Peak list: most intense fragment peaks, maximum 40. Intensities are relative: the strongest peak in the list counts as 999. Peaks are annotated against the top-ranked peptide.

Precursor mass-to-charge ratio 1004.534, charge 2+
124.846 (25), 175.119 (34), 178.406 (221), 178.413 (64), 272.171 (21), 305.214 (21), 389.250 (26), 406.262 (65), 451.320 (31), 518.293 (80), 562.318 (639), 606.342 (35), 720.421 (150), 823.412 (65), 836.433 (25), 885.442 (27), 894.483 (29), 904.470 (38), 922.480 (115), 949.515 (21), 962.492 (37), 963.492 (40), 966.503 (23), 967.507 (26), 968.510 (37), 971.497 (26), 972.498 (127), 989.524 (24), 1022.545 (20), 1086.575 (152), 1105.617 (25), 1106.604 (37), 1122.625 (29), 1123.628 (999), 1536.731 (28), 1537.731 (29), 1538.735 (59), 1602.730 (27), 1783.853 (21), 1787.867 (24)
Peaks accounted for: 451.320 y(1), 720.421 y(4), 989.524 y(7), 1086.575 y(8), 823.412 b(5), 922.480 b(6), 606.342 y(3)-17, 972.498 y(7)-17, 904.470 b(6)-18, 894.483 a(6), 305.214 intact tag
Peptide candidates:
1. (tmtpro)-SSENTVPPGDPGDK(tmtpro) - favoured, 65%
2. something else - outside chance, 35%
Observed mass: 2007.053 Da

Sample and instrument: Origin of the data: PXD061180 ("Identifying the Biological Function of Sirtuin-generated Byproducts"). organism=Homo sapiens. The sample: strain: HCT116; material: cell lysate; extract: soluble fraction after 48-58 °C heat gradient; multiplexed treatments: water control, O-acetyl-ADP-ribose, ADP-ribose, nicotinamide, NAD, AMP (1 mM each). Protease: trypsin. Spectra were recorded on Orbitrap Fusion Lumos using HCD fragmentation.